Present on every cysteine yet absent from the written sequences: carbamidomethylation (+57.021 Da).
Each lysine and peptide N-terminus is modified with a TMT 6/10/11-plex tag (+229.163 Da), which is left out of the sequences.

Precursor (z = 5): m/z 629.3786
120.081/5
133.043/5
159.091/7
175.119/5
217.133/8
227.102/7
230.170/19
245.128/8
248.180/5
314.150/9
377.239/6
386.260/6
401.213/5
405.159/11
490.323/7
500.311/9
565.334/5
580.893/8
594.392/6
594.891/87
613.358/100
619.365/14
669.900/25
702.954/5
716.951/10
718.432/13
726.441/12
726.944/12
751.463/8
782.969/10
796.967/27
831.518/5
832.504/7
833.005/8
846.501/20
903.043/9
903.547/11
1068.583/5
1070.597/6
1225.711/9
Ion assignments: 613.358 -> y8(2+), 594.891 -> b6(2+), 796.967 -> b9(2+), 669.900 -> y9(2+), 846.501 -> b10(2+), 230.170 -> tag ion, 619.365 -> b3, 718.432 -> b4, 726.944 -> y10(2+) isotope, 726.441 -> y10(2+), 903.547 -> b11(2+) isotope, 405.159 -> int. PFC, 716.951 -> b8(2+), 500.311 -> y6(2+), 903.043 -> b11(2+), 1225.711 -> y8, 217.133 -> int. PF-CO, 245.128 -> int. PF, 227.102 -> int. PE, 490.323 -> b2, 377.239 -> b1, 175.119 -> y1, 120.081 -> Imm-F, 133.043 -> Imm-C(cam), 401.213 -> y3, 831.518 -> b5
Peptide matches:
#1 FLEVIKPFCVILPEIQKPER: firm, 99%
Modified residues: only the fixed ones; Monoisotopic mass: 3141.8597 Da; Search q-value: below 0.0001; Taxon: Mus musculus; Stretches of unproven order: P7-F8, P13-E14, I15-K17, P18-E19

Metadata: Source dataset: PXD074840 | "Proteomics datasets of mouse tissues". The sample was obtained from Mus musculus. Sample details: strain: C57BL/6N; sex: male and female mixed in TMT set. The protein sample was treated with trypsin for digestion. Precursors were fragmented using HCD; instrument: Orbitrap Exploris 240.